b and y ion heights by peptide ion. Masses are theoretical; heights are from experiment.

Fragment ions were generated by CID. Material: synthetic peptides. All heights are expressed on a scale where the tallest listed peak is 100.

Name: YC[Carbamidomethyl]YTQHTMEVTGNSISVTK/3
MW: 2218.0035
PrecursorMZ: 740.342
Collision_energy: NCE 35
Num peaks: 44
248.160 7 y2
324.101 16 b2
347.229 3 y3
374.714 2 y7²⁺
427.169 1 b6²⁺
434.261 22 y4
453.748 10 y9²⁺
477.692 4 b7²⁺
487.165 4 b3
503.282 5 y10²⁺
543.213 9 b8²⁺
547.345 12 y5
567.804 4 y11²⁺
588.212 3 b4
607.734 53 b9²⁺
633.324 4 y12²⁺
634.377 17 y6
657.268 53 b10²⁺
683.848 4 y13²⁺
707.792 77 b11²⁺
716.271 5 b5
748.420 20 y7
752.377 4 y14²⁺
793.324 8 b13²⁺
805.441 100 y8
816.406 3 y15²⁺
836.840 13 b14²⁺
853.330 4 b6
866.930 17 y16²⁺
893.382 14 b15²⁺
906.489 83 y9
936.898 4 b16²⁺
948.462 93 y17²⁺
954.377 4 b7
986.432 9 b17²⁺
1005.557 19 y10
1028.477 14 y18²⁺
1036.956 8 b18²⁺
1085.418 6 b8
1134.600 12 y11
1214.460 10 b9
1265.641 2 y12
1313.529 7 b10
1414.577 1 b11

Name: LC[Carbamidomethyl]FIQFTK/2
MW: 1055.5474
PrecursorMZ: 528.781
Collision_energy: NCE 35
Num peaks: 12
248.160 3 y2
274.122 31 b2
395.229 9 y3
421.190 13 b3
472.239 12 y7²⁺
523.287 4 y4
636.372 19 y5
662.333 4 b5
783.440 100 y6
809.401 4 b6
910.449 2 b7
943.471 6 y7

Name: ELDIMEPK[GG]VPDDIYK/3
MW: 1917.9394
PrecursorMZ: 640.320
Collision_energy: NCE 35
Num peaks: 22
243.134 2 b2
358.161 2 b3
375.687 41 y6²⁺
423.260 1 y3
425.221 18 y7²⁺
471.245 1 b4
535.763 2 b8²⁺
538.287 2 y4
546.290 3 y8²⁺
585.297 7 b9²⁺
594.817 60 y9²⁺
602.285 4 b5
653.314 3 y5
659.338 7 y10²⁺
724.858 39 y11²⁺
731.328 8 b6
750.367 100 y6
781.400 9 y12²⁺
828.381 2 b7
838.914 30 y13²⁺
849.435 10 y7
1169.587 1 b9

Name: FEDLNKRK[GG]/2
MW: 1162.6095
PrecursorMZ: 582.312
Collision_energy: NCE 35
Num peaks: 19
261.156 9 y1
277.118 12 b2
330.201 6 y4²⁺
374.187 2 b6²⁺
386.743 42 y5²⁺
392.145 27 b3
417.257 19 y2
444.257 100 y6²⁺
452.238 2 b7²⁺
505.229 5 b4
508.778 26 y7²⁺
545.352 24 y3
619.272 2 b5
659.395 37 y4
747.367 2 b6
772.479 23 y5
887.506 31 y6
903.468 10 b7
1016.548 2 y7

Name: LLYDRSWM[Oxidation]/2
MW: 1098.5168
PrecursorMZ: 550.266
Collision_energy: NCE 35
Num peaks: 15
166.053 3 y1
227.175 23 b2
352.133 4 y2
390.239 3 b3
437.182 28 y6²⁺
439.165 2 y3
493.724 5 y7²⁺
505.266 4 b4
595.266 4 y4
661.367 4 b5
710.293 13 y5
748.399 5 b6
873.356 100 y6
934.478 16 b7
986.440 3 y7

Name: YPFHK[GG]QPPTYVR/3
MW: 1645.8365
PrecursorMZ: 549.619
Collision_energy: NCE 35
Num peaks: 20
261.123 8 b2
318.179 7 y5²⁺
366.706 100 y6²⁺
394.198 3 b5²⁺
408.192 1 b3
437.251 4 y3
458.227 57 b6²⁺
506.754 24 b7²⁺
538.298 34 y4
605.804 2 b9²⁺
620.333 5 y9²⁺
635.351 32 y5
687.336 1 b10²⁺
693.867 12 y10²⁺
732.404 58 y6
736.870 2 b11²⁺
742.394 17 y11²⁺
787.389 3 b5
860.462 1 y7
915.447 30 b6

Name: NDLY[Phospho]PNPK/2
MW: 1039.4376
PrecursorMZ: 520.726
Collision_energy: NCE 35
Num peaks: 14
230.077 16 b2
244.166 7 y2
343.161 27 b3
358.208 3 y3
406.191 28 y6²⁺
455.261 100 y4
463.705 27 y7²⁺
586.191 45 b4
683.244 1 b5
698.291 51 y5
797.287 18 b6
811.375 48 y6
894.339 9 b7
926.402 4 y7

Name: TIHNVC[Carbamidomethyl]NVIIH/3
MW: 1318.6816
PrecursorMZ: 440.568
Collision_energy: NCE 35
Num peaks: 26
156.077 14 y1
215.139 4 b2
241.160 4 y4²⁺
269.161 37 y2
283.158 10 b5²⁺
298.182 3 y5²⁺
352.198 6 b3
363.174 19 b6²⁺
378.197 18 y6²⁺
382.245 100 y3
420.195 28 b7²⁺
427.731 5 y7²⁺
466.241 4 b4
469.729 57 b8²⁺
481.313 27 y4
484.753 2 y8²⁺
526.271 5 b9²⁺
553.282 19 y9²⁺
565.309 16 b5
582.813 6 b10²⁺
595.356 57 y5
609.824 9 y10²⁺
725.340 7 b6
755.387 5 y6
839.383 8 b7
938.451 2 b8

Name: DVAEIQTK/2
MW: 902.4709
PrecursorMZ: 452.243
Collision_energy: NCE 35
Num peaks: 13
215.103 33 b2
248.160 3 y2
286.140 7 b3
345.195 3 y6²⁺
376.219 6 y3
394.729 2 y7²⁺
415.182 10 b4
489.303 15 y4
528.266 4 b5
618.346 16 y5
656.325 2 b6
689.383 100 y6
757.373 2 b7

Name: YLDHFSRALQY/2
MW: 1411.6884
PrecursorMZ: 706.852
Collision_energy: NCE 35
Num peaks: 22
310.140 4 y2
392.182 1 b3
423.224 1 y3
460.225 2 b7²⁺
495.743 5 b8²⁺
511.264 17 y8²⁺
529.241 6 b4
552.285 13 b9²⁺
568.778 12 y9²⁺
616.315 100 b10²⁺
625.320 8 y10²⁺
650.362 4 y5
676.309 9 b5
737.394 15 y6
763.341 2 b6
884.462 17 y7
919.442 3 b7
990.479 4 b8
1021.521 5 y8
1103.563 19 b9
1136.548 5 y9
1231.622 1 b10

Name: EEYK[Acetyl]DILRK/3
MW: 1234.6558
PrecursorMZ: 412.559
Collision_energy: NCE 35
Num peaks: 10
208.653 3 y3²⁺
265.195 38 y4²⁺
303.214 2 y2
322.708 58 y5²⁺
407.761 51 y6²⁺
416.298 5 y3
489.293 100 y7²⁺
529.382 1 y4
553.814 1 y8²⁺
707.288 2 b5